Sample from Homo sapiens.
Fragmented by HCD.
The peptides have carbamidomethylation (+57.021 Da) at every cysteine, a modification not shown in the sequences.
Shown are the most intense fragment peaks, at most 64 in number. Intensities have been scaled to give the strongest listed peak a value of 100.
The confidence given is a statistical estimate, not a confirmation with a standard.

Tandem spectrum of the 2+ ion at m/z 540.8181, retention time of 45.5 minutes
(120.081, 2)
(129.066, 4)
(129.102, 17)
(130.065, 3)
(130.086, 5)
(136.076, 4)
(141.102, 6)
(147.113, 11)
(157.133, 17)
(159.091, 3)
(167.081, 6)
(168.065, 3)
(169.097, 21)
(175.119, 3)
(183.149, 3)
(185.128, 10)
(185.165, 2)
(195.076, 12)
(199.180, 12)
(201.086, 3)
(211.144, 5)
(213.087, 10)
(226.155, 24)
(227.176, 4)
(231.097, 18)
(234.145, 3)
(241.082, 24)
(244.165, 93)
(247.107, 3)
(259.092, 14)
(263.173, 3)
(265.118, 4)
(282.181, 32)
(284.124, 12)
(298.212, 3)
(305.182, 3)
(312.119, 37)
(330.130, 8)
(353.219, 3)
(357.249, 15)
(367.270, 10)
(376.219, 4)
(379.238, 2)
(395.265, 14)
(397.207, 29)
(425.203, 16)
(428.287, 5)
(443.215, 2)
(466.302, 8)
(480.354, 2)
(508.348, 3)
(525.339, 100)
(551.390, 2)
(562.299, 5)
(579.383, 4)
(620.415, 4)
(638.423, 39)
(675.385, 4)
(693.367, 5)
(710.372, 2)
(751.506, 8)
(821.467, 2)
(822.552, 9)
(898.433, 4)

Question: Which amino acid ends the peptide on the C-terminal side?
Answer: Lysine [K].

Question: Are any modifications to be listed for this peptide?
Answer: Nope.

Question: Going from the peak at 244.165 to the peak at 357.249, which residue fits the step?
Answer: With a residue mass of 113.084, leucine or isoleucine (L/I) matches the gap of 113.084.

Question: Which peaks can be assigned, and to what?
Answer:
y1 147.113
y2 244.165
y3 357.249
y4 428.287
y5 525.339
y5^2 263.173
y6 638.423
y7 751.506
b2 259.092
b3 330.130
b4 443.215
y1-H2O 129.102
y1-NH3 130.086
y2-H2O 226.155
b2-H2O 241.082
b3-H2O 312.119
b4-H2O 425.203
a2 231.097
int(PA-CO) 141.102
int(AL-CO) 157.133
int(PA) 169.097
int(LP-CO) 183.149
int(AL) 185.128
int(LL-CO) 199.180
int(EA) 201.086
int(LP) 211.144
int(LL) 227.176
int(LPA) 282.181
int(ALL) 298.212
int(ALLP) 395.265

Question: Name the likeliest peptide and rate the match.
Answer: {"EEALLPALPK": "99%"}

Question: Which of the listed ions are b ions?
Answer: b2, b3 and b4.

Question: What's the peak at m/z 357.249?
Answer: m/z 357.249 corresponds to y3, i.e. the last 3 residues (LPK), charge 1+.